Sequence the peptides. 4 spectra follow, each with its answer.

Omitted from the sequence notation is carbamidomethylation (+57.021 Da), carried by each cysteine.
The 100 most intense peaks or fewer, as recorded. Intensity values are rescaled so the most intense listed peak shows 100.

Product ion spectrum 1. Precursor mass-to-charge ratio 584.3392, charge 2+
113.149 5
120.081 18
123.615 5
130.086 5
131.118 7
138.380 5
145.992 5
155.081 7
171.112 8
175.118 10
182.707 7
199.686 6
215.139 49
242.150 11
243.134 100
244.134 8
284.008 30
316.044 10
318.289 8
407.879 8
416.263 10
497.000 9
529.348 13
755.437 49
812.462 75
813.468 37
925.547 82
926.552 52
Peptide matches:
* LQ(+0.98)LGPEILQR, probability 99%
Chemical formula: C52H90N14O16 | Mass error: -1.8 ppm | Neutral mass: 1166.664 Da
What each peak is:
m/z 155.081: internal GP
m/z 171.112: internal LG
m/z 175.118: y_1
m/z 215.139: a_2
m/z 242.150: internal LQ
m/z 243.134: b_2
m/z 416.263: y_3
m/z 529.348: y_4
m/z 755.437: y_6
m/z 812.462: y_7
m/z 813.468: y_7 M+1
m/z 925.547: y_8
m/z 926.552: y_8 M+1

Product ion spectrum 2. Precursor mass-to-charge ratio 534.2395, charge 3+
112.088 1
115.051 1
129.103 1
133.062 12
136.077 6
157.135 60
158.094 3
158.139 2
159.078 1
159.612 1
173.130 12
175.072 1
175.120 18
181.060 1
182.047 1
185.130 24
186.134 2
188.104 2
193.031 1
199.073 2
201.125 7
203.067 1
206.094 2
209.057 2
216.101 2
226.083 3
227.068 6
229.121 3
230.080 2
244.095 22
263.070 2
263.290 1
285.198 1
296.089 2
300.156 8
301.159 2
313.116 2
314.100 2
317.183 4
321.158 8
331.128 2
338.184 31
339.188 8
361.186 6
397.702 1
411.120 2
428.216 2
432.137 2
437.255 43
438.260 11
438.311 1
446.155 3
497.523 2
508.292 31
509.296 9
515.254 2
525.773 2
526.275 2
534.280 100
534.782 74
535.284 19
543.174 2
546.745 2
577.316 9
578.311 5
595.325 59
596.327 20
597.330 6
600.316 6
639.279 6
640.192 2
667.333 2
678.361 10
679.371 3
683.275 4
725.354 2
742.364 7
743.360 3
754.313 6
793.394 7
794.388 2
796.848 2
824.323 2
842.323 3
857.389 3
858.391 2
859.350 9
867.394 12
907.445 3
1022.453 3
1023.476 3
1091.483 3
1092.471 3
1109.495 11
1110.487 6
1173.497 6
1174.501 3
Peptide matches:
* ALDQSDNDM(+15.99)SAVYR, probability 99%
Chemical formula: C64H101N19O27S | Mass error: +8.2 ppm | Neutral mass: 1599.697 Da
What each peak is:
m/z 112.088: immonium R-NH3
m/z 136.077: immonium Y
m/z 157.135: a_2
m/z 158.094: y_1-NH3
m/z 158.139: a_2 M+1
m/z 159.078: internal SA
m/z 175.072: internal SD-CO
m/z 175.120: y_1
m/z 185.130: b_2
m/z 186.134: b_2 M+1
m/z 188.104: internal QS-CO
m/z 201.125: internal LD-CO
m/z 203.067: internal SD
m/z 216.101: internal QS
m/z 229.121: internal LD
m/z 230.080: internal DN
m/z 244.095: internal DQ
m/z 263.070: internal DM(+15.99)
m/z 300.156: b_3
m/z 301.159: b_3 M+1
m/z 313.116: internal DQS-H2O
m/z 321.158: y_2-NH3
m/z 331.128: internal DQS
m/z 338.184: y_2
m/z 339.188: y_2 M+1
m/z 428.216: b_4
m/z 432.137: internal SDND
m/z 437.255: y_3
m/z 438.260: y_3 M+1
m/z 446.155: internal DQSD
m/z 508.292: y_4
m/z 509.296: y_4 M+1
m/z 515.254: b_5
m/z 577.316: y_5-H2O
m/z 595.325: y_5
m/z 596.327: y_5 M+1
m/z 597.330: y_5 M+2
m/z 678.361: y_6-CH4SO
m/z 742.364: y_6
m/z 793.394: y_7-CH4SO
m/z 842.323: b_8-NH3
m/z 857.389: y_7
m/z 858.391: y_7 M+1
m/z 859.350: b_8
m/z 1109.495: y_10-CH4SO
m/z 1173.497: y_10
m/z 1174.501: y_10 M+1

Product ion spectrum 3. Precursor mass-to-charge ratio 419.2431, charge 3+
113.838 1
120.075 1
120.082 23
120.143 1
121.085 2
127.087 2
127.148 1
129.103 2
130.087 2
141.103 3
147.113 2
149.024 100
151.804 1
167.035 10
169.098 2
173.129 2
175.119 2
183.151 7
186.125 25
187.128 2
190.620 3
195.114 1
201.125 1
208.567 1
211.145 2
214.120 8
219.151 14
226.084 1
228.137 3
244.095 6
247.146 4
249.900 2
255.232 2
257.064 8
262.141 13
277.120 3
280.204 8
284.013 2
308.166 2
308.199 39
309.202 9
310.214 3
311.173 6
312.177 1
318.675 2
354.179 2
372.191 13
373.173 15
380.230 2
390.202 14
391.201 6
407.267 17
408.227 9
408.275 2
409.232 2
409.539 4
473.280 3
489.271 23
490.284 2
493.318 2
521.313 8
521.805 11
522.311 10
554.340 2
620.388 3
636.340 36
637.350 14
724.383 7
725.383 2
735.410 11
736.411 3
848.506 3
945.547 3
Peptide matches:
* NVPPIVFVQDK, probability 99%
Chemical formula: C59H94N14O16 | Mass error: +8.1 ppm | Neutral mass: 1254.707 Da
What each peak is:
m/z 120.082: immonium F
m/z 121.085: immonium F M+1
m/z 129.103: y_1-H2O
m/z 130.087: y_1-NH3
m/z 147.113: y_1
m/z 183.151: internal PI-CO
m/z 186.125: a_2
m/z 187.128: a_2 M+1
m/z 195.114: internal PP
m/z 211.145: internal PI
m/z 214.120: b_2
m/z 219.151: internal VF-CO
m/z 228.137: internal VQ
m/z 244.095: internal QD
m/z 247.146: internal VF
m/z 262.141: y_2
m/z 308.199: internal PPI
m/z 309.202: internal PPI M+1
m/z 310.214: internal PIV
m/z 311.173: b_3
m/z 312.177: b_3 M+1
m/z 318.675: y_5²⁺
m/z 372.191: y_3-H2O
m/z 373.173: y_3-NH3
m/z 380.230: a_4
m/z 390.202: y_3
m/z 391.201: y_3 M+1
m/z 407.267: internal VPPI
m/z 408.227: b_4
m/z 409.232: b_4 M+1
m/z 473.280: y_8²⁺
m/z 489.271: y_4
m/z 493.318: a_5
m/z 521.313: b_5
m/z 521.805: y_9²⁺
m/z 522.311: y_9²⁺ M+1
m/z 554.340: internal PPIVF
m/z 636.340: y_5
m/z 735.410: y_6
m/z 736.411: y_6 M+1
m/z 848.506: b_8-H2O
m/z 945.547: y_8

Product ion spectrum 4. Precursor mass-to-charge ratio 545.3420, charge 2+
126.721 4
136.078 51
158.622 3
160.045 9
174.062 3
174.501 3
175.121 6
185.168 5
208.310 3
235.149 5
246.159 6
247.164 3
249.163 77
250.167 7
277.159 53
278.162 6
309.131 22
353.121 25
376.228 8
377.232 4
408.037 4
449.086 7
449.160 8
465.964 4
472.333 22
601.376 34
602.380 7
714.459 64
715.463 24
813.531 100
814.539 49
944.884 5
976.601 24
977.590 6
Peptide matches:
* IYVLQ(+0.98)LLAR, probability 99%
Chemical formula: C52H88N12O13 | Mass error: +9.2 ppm | Neutral mass: 1088.669 Da
What each peak is:
m/z 136.078: immonium Y
m/z 175.121: y_1
m/z 246.159: y_2
m/z 249.163: a_2
m/z 250.167: a_2 M+1
m/z 277.159: b_2
m/z 278.162: b_2 M+1
m/z 376.228: b_3
m/z 377.232: b_3 M+1
m/z 472.333: y_4
m/z 601.376: y_5
m/z 602.380: y_5 M+1
m/z 714.459: y_6
m/z 715.463: y_6 M+1
m/z 813.531: y_7
m/z 814.539: y_7 M+1
m/z 976.601: y_8

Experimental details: Derived from Homo sapiens. Enzyme used for proteolysis: trypsin. Fragmentation = HCD.